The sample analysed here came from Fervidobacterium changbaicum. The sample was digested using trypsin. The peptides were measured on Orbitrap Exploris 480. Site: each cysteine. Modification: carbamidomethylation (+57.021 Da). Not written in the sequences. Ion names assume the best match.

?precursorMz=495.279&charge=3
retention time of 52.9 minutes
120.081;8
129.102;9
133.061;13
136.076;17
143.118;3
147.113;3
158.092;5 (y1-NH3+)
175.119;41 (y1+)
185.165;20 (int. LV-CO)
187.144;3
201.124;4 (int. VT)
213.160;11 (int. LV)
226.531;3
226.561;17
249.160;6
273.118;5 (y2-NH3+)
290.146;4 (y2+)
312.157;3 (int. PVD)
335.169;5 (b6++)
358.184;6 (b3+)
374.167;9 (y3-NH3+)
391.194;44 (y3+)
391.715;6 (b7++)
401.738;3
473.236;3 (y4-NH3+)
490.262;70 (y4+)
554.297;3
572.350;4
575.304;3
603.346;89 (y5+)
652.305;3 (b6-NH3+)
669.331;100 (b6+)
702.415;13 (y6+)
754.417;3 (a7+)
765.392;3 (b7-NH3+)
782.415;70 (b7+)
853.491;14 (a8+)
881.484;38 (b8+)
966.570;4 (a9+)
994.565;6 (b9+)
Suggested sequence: NSRPVDLVIVTDR - 0.99
Chemical formula: C63H110N20O21
Calculated mass: 1482.8154 Da
Explained intensity: 86%
Backbone bonds with an ion: 8 of 12
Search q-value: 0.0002
Source protein: Nitroreductase (CBS1_09875, A0ABX5QUY7)
Position in protein: 41-53
Residues whose order the peaks leave open: N1-R3, P4-D6